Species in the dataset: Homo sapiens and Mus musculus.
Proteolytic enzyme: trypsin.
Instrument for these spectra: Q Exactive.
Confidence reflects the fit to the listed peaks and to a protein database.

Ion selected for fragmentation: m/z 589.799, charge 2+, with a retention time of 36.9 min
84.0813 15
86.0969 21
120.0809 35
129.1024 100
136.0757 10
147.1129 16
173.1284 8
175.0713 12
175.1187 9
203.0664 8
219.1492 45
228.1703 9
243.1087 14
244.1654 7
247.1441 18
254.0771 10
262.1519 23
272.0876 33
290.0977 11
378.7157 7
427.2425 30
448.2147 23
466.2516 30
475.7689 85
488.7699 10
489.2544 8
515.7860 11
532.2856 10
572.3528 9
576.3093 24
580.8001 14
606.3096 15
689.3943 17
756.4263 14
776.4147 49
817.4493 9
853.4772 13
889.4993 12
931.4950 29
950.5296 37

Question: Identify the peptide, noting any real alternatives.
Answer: DSSLGLSKEDK
Probability correct: 99%
Could also be: n/a

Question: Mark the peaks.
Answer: 147.1129 -> y1, 606.3096 -> y5, 776.4147 -> y7, 889.4993 -> y8, 488.7699 -> y9++, 532.2856 -> y10++, 203.0664 -> b2, 290.0977 -> b3, 129.1024 -> y1-H2O, 272.0876 -> b3-H2O, 175.0713 -> a2, 84.0813 -> K-NH3 immonium, 86.0969 -> L/I immonium
Apparently also in the isolation window: FVNQLKGESR, 2+, precursor 589.32. Ions: 175.1187 -> y1, 247.1441 -> b2, 262.1519 -> y2, 448.2147 -> y4, 576.3093 -> y5, 689.3943 -> y6, 817.4493 -> y7, 931.4950 -> y8